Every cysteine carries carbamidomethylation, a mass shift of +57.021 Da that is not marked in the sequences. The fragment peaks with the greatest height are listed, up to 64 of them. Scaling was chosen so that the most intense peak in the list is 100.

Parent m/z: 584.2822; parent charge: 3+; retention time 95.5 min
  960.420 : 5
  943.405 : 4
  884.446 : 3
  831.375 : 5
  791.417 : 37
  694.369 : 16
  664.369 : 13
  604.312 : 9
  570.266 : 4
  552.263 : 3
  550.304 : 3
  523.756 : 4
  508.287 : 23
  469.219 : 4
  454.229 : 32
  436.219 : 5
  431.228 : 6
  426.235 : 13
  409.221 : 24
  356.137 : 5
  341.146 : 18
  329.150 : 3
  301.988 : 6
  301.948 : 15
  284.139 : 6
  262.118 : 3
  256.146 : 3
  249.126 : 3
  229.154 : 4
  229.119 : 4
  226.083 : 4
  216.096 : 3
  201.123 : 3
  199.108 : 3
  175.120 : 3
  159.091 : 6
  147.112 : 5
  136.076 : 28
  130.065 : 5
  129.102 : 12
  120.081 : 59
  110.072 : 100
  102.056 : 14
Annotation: [(175.120, "y1"), (409.221, "y3"), (508.287, "y4"), (694.369, "y5"), (791.417, "y6"), (356.137, "b2"), (469.219, "b3"), (570.266, "b4"), (831.375, "b6"), (960.420, "b7"), (552.263, "b4-H2O"), (943.405, "b7-NH3"), (256.146, "internal-PW-CO"), (262.118, "internal-FN"), (284.139, "internal-PW"), (341.146, "internal-NEP"), (102.056, "Imm-E"), (110.072, "Imm-H"), (120.081, "Imm-F"), (159.091, "Imm-W")]
Peptide call: HW[Dioxidation]ITFNEPWVFSR
How sure: 0.90
Error: -0.9 ppm; Intensity explained: 65%; Backbone bonds with an ion: 9 of 12; Order taken from the database: H1-W2, F5-N6, F11-S12

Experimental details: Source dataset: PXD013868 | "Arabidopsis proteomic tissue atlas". The analysed material came from Arabidopsis thaliana. Tissues homogenized, trypsin digested; full proteome fractionated by hydrophilic strong anion exchange (24 fractions), phosphopeptides IMAC-enriched and basic RP fractionated; native SEC (Superose 6, 80 fractions); DDA on Q Exactive HF. Conditions of this sample: strain: Columbia-0; genotype: wild type. The peptides result from digestion with trypsin. Instrument: Q Exactive HF, HCD.